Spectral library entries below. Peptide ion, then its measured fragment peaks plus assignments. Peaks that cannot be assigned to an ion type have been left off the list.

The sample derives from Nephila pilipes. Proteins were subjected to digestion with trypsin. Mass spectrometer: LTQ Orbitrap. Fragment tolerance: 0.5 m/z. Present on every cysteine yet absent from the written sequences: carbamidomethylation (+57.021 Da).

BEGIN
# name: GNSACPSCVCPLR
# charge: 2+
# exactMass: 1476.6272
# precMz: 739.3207
mz	int [%]	Ion
312.1	3	b4-H2O
385.3	11	y3
472.3	15	b5-H2O
490.2	12	b5
545.3	20	y4
574.8	12	y9++
644.6	10	y5
653.9	7	y11++
817.3	2	b8-NH3
915.2	7	b9-H2O
988.5	100	y8
1093.4	9	b10
1148.5	22	y9
END
Estimated confidence: confident

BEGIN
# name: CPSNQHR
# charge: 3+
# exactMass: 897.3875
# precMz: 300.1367
mz	int [%]	Ion
175.2	60	y1
240.1	57	b2-H2O
258.3	28	b2
312.3	33	y2
321.2	29	y5++
369.7	100	y6++
441.3	61	b4-H2O
724.3	12	b6
END
Estimated confidence: confident

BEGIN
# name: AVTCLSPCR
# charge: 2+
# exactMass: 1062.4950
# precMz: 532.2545
mz	int [%]	Ion
432.3	63	y3 or b4
447.4	54	y7++
517.2	4	a5
519.3	64	y4
523.2	100	prec-H2O++
545.2	11	b5
614.3	9	b6-H2O or y5-H2O
632.2	50	y5 or b6
792.2	19	y6
893.4	24	y7
974.4	4	y8-H2O
END
Estimated confidence: confident